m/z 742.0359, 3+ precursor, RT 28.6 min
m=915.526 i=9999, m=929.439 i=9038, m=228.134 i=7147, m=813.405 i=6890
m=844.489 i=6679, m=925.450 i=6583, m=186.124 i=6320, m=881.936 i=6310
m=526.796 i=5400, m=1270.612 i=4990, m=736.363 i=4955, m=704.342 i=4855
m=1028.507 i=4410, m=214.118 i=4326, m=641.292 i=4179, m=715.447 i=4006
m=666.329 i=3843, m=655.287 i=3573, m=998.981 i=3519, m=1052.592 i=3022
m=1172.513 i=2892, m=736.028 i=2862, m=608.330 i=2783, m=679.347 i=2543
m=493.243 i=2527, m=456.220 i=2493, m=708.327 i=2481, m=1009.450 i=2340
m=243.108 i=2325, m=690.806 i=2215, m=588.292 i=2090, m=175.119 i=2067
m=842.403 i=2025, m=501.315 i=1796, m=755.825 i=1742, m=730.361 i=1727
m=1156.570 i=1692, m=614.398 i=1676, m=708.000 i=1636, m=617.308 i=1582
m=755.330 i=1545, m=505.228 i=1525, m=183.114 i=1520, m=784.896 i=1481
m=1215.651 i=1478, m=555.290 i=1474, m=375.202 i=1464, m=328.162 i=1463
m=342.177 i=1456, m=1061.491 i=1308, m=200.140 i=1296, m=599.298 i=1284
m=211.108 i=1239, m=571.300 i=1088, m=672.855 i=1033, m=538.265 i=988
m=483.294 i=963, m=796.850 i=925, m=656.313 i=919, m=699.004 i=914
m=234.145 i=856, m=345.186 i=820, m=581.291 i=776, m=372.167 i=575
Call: LNFSHGSHEYHAETIVNIR
Confidence: almost certain, 99%
PTMs: none | Elemental formula: C98H146N30O30 | Mass error: +1.7 ppm | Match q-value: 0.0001 | Protein's organism: Psylliodes chrysocephalus | Neutral mass: 2223.086 Da
Peaks accounted for: 915.526 is y8 | 228.134 is b2 | 813.405 is y14++ | 844.489 is y7 | 925.450 is y16++ | 186.124 is internal VN-CO | 881.936 is y15++ | 526.796 is y9++ | 736.363 is p-NH3+++ | 704.342 is y18+++ | 214.118 is internal VN | 715.447 is y6 | 666.329 is y17+++ | 655.287 is b11++ | 998.981 is y17++ | 1052.592 is y9 | 1172.513 is b10 | 736.028 is p-H2O+++ | 608.330 is y10++ | 1009.450 is b9 | 690.806 is b12++ | 175.119 is y1 | 501.315 is y4 | 755.825 is b13++ isotope | 614.398 is y5 | 617.308 is y16+++ | 755.330 is b13++ | 505.228 is b9++ | 784.896 is y13++ | 1215.651 is y10 | 375.202 is b3 | 200.140 is a2 | 599.298 is b5 | 211.108 is b2-NH3 | 571.300 is a5 | 672.855 is y11++ | 796.850 is b14-H2O++ | 656.313 is b6 | 372.167 is internal FSH

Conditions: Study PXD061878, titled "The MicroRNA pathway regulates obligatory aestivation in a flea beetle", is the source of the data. Biological source: Psylliodes chrysocephalus. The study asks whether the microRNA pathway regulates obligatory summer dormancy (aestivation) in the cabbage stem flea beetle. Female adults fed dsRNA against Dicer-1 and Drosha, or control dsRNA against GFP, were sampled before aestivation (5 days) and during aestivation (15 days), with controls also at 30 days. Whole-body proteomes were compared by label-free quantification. Recorded for this sample: material: whole body, adult females (pool of 4). The peptides come from proteins digested with trypsin. MS/MS on Q Exactive, fragmentation by HCD.